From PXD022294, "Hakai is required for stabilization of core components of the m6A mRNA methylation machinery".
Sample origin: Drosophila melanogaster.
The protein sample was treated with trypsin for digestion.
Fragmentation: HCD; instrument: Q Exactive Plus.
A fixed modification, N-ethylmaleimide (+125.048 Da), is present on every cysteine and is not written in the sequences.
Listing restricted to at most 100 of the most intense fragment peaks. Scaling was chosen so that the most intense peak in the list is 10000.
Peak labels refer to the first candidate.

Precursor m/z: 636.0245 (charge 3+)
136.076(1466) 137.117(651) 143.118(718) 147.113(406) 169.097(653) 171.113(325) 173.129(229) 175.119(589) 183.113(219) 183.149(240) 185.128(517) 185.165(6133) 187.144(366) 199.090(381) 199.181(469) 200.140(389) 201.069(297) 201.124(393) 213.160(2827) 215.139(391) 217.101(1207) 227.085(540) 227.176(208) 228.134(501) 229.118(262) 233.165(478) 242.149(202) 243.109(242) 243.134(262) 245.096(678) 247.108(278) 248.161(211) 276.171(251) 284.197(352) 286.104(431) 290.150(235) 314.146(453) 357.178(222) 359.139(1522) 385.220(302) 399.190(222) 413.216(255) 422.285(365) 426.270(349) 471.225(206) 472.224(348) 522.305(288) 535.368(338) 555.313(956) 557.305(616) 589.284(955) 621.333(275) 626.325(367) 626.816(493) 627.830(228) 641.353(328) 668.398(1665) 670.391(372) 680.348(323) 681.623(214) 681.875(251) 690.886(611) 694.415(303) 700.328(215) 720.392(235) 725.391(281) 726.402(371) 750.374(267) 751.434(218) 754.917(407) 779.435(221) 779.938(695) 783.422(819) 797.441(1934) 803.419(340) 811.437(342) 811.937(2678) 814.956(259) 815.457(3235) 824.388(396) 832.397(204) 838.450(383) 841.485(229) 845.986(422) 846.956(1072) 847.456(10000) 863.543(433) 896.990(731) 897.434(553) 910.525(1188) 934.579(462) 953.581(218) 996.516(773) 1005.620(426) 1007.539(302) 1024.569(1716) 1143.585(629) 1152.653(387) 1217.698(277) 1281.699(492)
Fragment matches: 422.285 is y3 +TR(+10)K(+8) | 535.368 is y4 +L | 863.543 is y7 +SQL | 934.579 is y8 +A | 1005.620 is y9 +A | 1152.653 is y10 +M(ox) | 1281.699 is y11 +E | 641.353 is y11(2+) | 690.886 is y12(2+) +V | 726.402 is y13(2+) +A | 754.917 is y14(2+) +G | 783.422 is y15(2+) +G | 811.937 is y16(2+) +G | 847.456 is y17(2+) +A | 896.990 is y18(2+) +V | 213.160 is b2 +LV | 284.197 is b3 +A | 137.117 is y1-H2O | 1217.698 is y11-CH4SO | 681.875 is y12-H2O(2+) | 779.938 is y16-CH4SO(2+) | 803.419 is y16-NH3(2+) | 815.457 is y17-CH4SO(2+) | 838.450 is y17-H2O(2+) | 185.165 is a2 | 143.118 is internal VA-CO | 171.113 is internal VA | 187.144 is internal LT-CO | 199.181 is internal LL-CO | 201.124 is internal VE-CO | 215.139 is internal LT | 227.176 is internal LL | 228.134 is internal VAG | 229.118 is internal VE | 242.149 is internal QL | 243.109 is internal AGGG | 357.178 is internal GAVE
Proposed sequence: LVAGGGAVEM(ox)AASQLLTR(+10)K(+8) (prob. 99%)
PTMs: oxidation on M10, a heavy SILAC label on R18 and a heavy SILAC label on K19; Explained intensity: 54%; Bonds covered: 14 of 18; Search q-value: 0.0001; Protein: T-complex protein 1 subunit gamma (CCT3, P48605); Residues: 409-427; Species: Drosophila melanogaster; Measured neutral mass: 1905.052 Da; Residues the ladder does not order: S13-L15, T17-K19